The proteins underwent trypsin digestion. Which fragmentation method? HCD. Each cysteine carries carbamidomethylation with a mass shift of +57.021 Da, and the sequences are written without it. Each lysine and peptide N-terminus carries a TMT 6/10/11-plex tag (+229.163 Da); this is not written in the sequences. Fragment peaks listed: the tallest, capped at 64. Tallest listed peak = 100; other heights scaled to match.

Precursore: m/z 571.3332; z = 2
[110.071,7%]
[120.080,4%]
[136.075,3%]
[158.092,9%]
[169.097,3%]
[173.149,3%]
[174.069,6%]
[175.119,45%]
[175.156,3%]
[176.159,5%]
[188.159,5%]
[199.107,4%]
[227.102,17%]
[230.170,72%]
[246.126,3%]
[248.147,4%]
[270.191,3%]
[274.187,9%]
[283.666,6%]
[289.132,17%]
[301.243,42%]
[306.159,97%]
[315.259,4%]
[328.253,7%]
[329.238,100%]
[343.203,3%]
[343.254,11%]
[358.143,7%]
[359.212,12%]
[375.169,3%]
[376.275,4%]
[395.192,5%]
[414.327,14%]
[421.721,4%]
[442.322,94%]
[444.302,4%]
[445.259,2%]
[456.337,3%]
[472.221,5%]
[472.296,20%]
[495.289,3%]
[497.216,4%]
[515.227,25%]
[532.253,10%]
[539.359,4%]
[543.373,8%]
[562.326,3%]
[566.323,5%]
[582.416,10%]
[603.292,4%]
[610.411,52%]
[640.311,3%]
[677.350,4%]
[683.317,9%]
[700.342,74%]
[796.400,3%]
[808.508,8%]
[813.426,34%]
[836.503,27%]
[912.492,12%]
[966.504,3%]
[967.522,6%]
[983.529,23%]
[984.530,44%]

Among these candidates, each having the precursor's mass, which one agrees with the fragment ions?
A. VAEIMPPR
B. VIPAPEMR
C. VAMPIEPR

B = VIPAPEMR.

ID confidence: 99%
Peak annotations: 175.119 (y1) | 306.159 (y2) | 532.253 (y4) | 603.292 (y5) | 700.342 (y6) | 813.426 (y7) | 329.238 (b1) | 442.322 (b2) | 610.411 (b4) | 836.503 (b6) | 158.092 (y1-17) | 289.132 (y2-17) | 515.227 (y4-17) | 683.317 (y6-17) | 796.400 (y7-17) | 301.243 (a1) | 414.327 (a2) | 582.416 (a4) | 808.508 (a6) | 562.326 (prec-18^2) | 169.097 (int. PA) | 199.107 (int. PE-28) | 227.102 (int. PE) | 358.143 (int. PEM) | 395.192 (int. PAPE) | 230.170 (intact tag)